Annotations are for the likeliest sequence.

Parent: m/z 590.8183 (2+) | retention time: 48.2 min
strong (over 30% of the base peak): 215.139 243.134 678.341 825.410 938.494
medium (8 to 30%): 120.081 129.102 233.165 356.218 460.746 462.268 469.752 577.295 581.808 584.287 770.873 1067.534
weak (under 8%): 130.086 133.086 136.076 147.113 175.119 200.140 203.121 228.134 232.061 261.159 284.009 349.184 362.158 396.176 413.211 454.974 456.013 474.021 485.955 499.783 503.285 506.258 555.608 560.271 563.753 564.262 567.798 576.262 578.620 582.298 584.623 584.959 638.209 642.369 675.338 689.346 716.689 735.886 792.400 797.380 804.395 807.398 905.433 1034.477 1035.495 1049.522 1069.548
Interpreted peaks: 175.119 y1 +R; 349.184 y3 +SS; 462.268 y4 +L; 577.295 y5 +D; 678.341 y6 +T; 825.410 y7 +F; 413.211 y7^2; 938.494 y8 +I; 469.752 y8^2; 1067.534 y9 +E; 243.134 b2 +IE; 356.218 b3 +I; 503.285 b4 +F; 560.271 y5-17; 807.398 y7-18; 460.746 y8-18^2; 1049.522 y9-18; 215.139 a2; 581.808 precursor-18^2; 582.298 precursor-17^2; 233.165 internal-IF-28; 261.159 internal-IF; 120.081 imm(F)
Leading candidate: IEIFTDLSSR
Certainty: high
Mods: none
Calculated mass: 1179.6136 Da
Bond coverage: 8 of 9
Protein: X-ray repair cross-complementing protein 5 (XRCC5, P13010)
Location: 132-141
Taxon: Homo sapiens
Observed mass: 1179.622 Da
Stretches of unproven order: none

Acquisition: organism=Homo sapiens. The fragments were produced by HCD.